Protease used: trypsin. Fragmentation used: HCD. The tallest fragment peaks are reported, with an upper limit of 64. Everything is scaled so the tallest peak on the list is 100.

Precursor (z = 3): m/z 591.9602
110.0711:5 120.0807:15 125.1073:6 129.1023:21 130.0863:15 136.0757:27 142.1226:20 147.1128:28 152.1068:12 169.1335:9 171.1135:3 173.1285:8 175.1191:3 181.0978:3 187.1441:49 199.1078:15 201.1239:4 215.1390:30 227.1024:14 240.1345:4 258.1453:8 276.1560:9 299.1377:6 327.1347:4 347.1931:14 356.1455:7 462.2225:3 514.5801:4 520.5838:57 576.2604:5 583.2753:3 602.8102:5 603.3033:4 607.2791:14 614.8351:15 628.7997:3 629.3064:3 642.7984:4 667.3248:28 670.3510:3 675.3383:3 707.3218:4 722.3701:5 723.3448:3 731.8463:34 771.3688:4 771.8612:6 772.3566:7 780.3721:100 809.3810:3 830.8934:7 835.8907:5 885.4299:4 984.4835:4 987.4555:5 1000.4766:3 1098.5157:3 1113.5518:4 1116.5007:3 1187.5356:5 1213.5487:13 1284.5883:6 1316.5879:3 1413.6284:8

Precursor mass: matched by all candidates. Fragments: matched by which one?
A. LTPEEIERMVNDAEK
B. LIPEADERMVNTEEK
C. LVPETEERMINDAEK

A. Matched b and y ions by option: 12 for A, 3 for B and 6 for C.

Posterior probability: 99%
Annotated peaks: 129.1023 (y(1)-18) | 130.0863 (y(1)-17) | 147.1128 (y(1)) | 171.1135 (int. TP-28) | 181.0978 (int. TP-18) | 187.1441 (a(2)) | 199.1078 (int. TP) | 215.1390 (b(2)) | 227.1024 (int. PE) | 258.1453 (y(2)-18) | 276.1560 (y(2)) | 347.1931 (y(3)) | 356.1455 (int. PEE) | 462.2225 (y(4)) | 520.5838 (y(13)(3+)) | 576.2604 (y(5)) | 602.8102 (y(10)(2+)) | 667.3248 (y(11)(2+)) | 675.3383 (y(6)) | 731.8463 (y(12)(2+)) | 771.3688 (y(13)-18(2+)) | 771.8612 (y(13)-17(2+)) | 772.3566 (y(13)-17(2+) iso1) | 780.3721 (y(13)(2+)) | 830.8934 (y(14)(2+))